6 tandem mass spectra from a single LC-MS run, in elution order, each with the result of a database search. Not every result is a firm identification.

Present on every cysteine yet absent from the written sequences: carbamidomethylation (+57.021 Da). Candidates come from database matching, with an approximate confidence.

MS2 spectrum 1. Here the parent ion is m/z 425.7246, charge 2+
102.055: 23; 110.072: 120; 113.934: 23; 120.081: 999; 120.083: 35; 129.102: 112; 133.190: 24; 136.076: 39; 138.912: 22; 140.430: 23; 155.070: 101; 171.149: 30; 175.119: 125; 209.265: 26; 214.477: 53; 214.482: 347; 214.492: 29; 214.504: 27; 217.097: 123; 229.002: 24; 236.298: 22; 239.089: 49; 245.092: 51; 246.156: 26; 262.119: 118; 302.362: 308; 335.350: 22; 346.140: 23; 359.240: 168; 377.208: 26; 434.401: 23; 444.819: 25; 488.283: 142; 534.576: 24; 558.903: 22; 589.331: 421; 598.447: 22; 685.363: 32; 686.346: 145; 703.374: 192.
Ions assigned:
175.119,y1 +R
246.156,y2 +A
359.240,y3 +L
488.283,y4 +E
346.140,b3-17
102.055,immonium E
136.076,immonium Y
Interpretation: QYAELAR (75%)

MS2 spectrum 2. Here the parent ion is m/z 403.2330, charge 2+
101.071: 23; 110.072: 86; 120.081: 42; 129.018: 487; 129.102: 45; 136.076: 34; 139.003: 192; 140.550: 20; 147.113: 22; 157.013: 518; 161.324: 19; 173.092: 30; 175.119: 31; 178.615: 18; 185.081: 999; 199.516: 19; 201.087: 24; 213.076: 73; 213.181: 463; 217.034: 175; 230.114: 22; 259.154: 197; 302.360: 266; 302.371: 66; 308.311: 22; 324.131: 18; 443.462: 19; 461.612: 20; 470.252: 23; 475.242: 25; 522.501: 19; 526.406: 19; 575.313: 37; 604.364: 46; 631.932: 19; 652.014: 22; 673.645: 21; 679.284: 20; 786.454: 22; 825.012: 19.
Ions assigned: -
Interpretation: not identified

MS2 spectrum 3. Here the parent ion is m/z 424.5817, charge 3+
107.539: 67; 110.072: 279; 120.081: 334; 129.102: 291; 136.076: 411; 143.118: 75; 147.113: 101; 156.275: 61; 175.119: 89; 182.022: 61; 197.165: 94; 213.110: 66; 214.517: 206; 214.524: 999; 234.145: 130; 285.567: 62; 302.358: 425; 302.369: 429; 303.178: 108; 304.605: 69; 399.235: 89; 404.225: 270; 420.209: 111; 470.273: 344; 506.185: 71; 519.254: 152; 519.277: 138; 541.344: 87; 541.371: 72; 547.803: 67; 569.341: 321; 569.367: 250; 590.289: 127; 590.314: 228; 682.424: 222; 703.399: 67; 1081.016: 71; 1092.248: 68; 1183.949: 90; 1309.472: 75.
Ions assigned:
147.113,y1 +K
234.145,y2 +S
420.209,y4 +AD
519.277,y5 +V
590.314,y6 +A
703.399,y7 +L
399.235,b3 +RLE
470.273,b4 +A
569.341,b5 +V
682.424,b6 +L
129.102,y1-18
541.344,a5
Interpretation: RLEAVLAVADSK (99%)
Modifications: none; Chemical formula: C55H98N16O18; Precursor error: -1.0 ppm; Bond coverage: 8 of 11; Taxon: Legionella pneumophila

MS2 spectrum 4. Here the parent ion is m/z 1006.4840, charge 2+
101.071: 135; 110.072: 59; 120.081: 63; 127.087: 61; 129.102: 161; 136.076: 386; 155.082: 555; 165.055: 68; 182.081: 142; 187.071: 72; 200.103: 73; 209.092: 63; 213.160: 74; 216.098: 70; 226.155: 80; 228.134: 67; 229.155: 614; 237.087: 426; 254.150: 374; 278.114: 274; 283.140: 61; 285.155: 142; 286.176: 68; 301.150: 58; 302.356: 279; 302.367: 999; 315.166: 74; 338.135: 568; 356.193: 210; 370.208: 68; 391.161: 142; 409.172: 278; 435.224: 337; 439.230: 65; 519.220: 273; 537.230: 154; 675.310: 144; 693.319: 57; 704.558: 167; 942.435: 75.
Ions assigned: -
Interpretation: no reliable match

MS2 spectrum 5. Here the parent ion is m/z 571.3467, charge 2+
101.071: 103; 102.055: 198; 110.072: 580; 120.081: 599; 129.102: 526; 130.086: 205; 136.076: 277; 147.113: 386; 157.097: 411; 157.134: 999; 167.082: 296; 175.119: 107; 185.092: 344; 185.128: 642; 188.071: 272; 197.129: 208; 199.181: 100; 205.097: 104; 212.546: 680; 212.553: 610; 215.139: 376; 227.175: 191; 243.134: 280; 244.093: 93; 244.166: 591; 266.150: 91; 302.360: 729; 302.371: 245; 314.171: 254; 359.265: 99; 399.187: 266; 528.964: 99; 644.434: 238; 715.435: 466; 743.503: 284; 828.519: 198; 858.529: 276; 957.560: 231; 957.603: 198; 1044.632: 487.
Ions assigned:
147.113,y1 +K
359.265,y3 +VL
715.435,y7
828.519,y8 +I
957.560,y9 +E
185.128,b2 +AI
314.171,b3 +E
129.102,y1-18
130.086,y1-17
157.134,a2
244.093,internal-GAD
102.055,immonium E
Interpretation: AIEIGADIVLK (90%)
Modifications: none; Chemical formula: C52H92N12O16; Precursor error: +3.0 ppm; Bond coverage: 5 of 10; Taxon: Legionella pneumophila
Likely interfering peptide: PSVDVLTGLIK (2+, m/z 571.34): b2 185.092, b4 399.187, y6 644.434, y7 743.503, y8 858.529, y9 957.603, y10 1044.632

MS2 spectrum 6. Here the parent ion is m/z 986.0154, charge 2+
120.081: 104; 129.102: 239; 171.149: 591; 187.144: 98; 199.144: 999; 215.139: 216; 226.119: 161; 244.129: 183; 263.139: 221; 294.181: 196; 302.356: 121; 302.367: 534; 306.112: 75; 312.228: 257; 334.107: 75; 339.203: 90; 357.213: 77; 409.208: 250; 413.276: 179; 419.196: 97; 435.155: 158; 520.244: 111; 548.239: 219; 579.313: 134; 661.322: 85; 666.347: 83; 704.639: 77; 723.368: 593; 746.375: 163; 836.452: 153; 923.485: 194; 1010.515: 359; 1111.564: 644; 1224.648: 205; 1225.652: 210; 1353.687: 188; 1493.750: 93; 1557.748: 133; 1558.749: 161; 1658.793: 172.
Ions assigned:
294.181,y2 +FK
409.208,y3 +D
579.313,y5 +GL
215.139,b2 +IT
129.102,y1-18
187.144,a2
120.081,immonium F
Interpretation: ITGLEENHSINLAGLDFK (60%)

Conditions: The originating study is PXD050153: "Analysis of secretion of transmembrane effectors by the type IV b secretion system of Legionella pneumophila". Organism(s): Legionella pneumophila. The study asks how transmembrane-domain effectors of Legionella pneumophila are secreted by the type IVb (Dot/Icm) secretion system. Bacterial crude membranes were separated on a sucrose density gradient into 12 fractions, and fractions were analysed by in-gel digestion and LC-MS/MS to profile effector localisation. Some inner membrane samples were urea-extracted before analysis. Proteins were proteolysed with trypsin. Spectra were recorded on Q Exactive using HCD fragmentation.